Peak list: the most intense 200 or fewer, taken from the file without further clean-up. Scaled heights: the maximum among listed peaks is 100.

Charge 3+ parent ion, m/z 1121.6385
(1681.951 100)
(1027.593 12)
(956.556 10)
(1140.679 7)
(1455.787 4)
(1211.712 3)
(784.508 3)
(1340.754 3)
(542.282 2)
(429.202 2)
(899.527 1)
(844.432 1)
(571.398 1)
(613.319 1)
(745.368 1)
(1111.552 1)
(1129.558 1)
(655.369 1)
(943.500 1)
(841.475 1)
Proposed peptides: {"IPSPPGFPIIGNLHQLGELQHQSLWKLSKK": "low, 60%"}
Neutral mass: 3361.894 Da
Matched peaks: b16 (1681.95), b16++ (841.48)

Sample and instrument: Sample organism: Arabidopsis thaliana. The protease here was trypsin. Recorded on Q Exactive.